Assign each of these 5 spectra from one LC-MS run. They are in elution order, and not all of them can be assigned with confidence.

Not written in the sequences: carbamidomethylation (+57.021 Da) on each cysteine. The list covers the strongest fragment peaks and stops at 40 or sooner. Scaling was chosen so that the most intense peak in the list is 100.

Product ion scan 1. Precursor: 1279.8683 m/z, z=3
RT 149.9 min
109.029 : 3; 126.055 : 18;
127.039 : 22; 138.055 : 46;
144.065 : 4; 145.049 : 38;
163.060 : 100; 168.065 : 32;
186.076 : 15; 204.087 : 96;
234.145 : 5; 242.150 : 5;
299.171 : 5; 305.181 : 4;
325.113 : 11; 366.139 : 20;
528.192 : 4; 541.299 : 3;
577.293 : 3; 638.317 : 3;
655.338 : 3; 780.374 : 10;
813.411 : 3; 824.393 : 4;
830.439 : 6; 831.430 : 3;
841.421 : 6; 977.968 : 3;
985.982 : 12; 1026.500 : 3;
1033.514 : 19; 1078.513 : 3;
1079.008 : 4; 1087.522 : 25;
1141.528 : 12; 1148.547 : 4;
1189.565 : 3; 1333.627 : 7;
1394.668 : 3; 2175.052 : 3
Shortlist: {"LQGLENWGQDPGVSAN(HexNAc2Hex9)ASK selected as M+2": "probable"}
Identified fragments: 138.055 [oxonium HexNAc fragment] | 144.065 [oxonium HexNAc fragment] | 168.065 [oxonium HexNAc-2H2O] | 186.076 [oxonium HexNAc-H2O] | 204.087 [oxonium HexNAc] | 234.145 [y2] | 242.150 [b2] | 299.171 [b3] | 305.181 [y3] | 366.139 [oxonium HexHexNAc] | 528.192 [oxonium Hex2HexNAc] | 541.299 [b5] | 577.293 [y6] | 638.317 [b6-NH3] | 655.338 [b6] | 813.411 [y9-NH3] | 824.393 [b7-NH3] | 830.439 [y9] | 841.421 [b7] | 985.982 [Y0^2] | 1026.500 [b9] | 1087.522 [Y1^2] | 1141.528 [b10] | 1394.668 [b13]

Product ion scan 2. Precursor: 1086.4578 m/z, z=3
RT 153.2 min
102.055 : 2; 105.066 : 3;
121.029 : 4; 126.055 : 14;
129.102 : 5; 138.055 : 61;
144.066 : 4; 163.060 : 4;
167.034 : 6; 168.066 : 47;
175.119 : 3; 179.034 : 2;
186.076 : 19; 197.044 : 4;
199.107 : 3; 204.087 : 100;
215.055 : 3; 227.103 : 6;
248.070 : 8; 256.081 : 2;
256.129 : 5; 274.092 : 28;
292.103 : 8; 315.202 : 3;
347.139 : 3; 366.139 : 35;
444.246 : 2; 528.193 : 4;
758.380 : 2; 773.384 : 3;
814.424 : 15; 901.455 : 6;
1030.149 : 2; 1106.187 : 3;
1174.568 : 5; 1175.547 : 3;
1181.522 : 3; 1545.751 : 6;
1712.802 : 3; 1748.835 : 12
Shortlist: {"N(HexNAc3Hex5NeuAc1)GTVCLSPPCTLAR selected as M+1": "probable"}
Identified fragments: 138.055 [oxonium HexNAc fragment] | 144.066 [oxonium HexNAc fragment] | 168.066 [oxonium HexNAc-2H2O] | 175.119 [y1] | 186.076 [oxonium HexNAc-H2O] | 204.087 [oxonium HexNAc] | 274.092 [oxonium NeuAc-H2O] | 292.103 [oxonium NeuAc] | 366.139 [oxonium HexHexNAc] | 528.193 [oxonium Hex2HexNAc] | 773.384 [Y0^2] | 814.424 [y7] | 901.455 [y8] | 1174.568 [y10] | 1545.751 [Y0] | 1748.835 [Y1]

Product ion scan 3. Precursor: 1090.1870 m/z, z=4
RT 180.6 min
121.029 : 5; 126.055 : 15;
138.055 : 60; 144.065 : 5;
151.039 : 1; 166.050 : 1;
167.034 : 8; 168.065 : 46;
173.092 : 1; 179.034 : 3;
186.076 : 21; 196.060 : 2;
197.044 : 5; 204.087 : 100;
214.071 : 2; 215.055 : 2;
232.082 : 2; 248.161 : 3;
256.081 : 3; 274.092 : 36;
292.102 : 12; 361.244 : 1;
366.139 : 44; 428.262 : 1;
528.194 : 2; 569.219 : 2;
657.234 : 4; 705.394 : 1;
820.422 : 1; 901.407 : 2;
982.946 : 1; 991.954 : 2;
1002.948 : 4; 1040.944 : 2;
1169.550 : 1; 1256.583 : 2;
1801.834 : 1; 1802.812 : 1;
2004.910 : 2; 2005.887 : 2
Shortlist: {"TAVNCSSDFDACLITK, glycosylated (about 2556 Da of glycan, composition uncertain)": "probable"}
Identified fragments: 138.055 [oxonium HexNAc fragment] | 144.065 [oxonium HexNAc fragment] | 168.065 [oxonium HexNAc-2H2O] | 173.092 [b2] | 186.076 [oxonium HexNAc-H2O] | 204.087 [oxonium HexNAc] | 248.161 [y2] | 361.244 [y3] | 366.139 [oxonium HexHexNAc] | 528.194 [oxonium Hex2HexNAc] | 705.394 [y6] | 820.422 [y7] | 901.407 [Y0^2] | 1002.948 [Y1^2] | 1169.550 [y10] | 1256.583 [y11]

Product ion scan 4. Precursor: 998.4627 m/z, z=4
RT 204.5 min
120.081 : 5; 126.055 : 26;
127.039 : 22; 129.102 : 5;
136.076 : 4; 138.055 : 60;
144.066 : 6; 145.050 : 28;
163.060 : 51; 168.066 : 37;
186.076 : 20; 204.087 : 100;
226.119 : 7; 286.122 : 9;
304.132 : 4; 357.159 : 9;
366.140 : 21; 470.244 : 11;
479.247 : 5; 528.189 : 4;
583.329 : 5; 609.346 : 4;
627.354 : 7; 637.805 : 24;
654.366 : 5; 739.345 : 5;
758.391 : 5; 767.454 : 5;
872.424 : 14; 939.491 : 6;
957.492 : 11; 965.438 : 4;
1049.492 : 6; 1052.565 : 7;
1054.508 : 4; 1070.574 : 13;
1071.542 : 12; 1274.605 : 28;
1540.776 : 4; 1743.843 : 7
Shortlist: unidentified

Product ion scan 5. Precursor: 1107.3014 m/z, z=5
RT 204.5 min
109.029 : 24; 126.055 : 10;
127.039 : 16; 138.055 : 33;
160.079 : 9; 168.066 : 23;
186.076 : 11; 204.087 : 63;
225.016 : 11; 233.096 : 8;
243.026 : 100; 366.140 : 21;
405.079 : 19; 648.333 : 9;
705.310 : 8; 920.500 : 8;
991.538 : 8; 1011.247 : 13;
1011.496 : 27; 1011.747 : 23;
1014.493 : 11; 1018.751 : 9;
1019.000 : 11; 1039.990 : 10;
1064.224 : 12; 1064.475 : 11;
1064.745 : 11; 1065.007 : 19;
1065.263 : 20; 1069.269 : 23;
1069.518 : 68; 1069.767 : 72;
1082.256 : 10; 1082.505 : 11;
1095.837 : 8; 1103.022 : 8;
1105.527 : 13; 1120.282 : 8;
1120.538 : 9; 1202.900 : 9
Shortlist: not identified

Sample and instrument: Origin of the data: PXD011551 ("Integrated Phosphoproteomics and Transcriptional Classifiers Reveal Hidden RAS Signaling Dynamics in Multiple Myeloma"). Species: Homo sapiens. The sample: health: multiple myeloma; strain: MM.1S; extract: phosphopeptide enrichment (Fe3+-IMAC). The enzyme used for digestion was trypsin. These are HCD spectra acquired on Q Exactive Plus.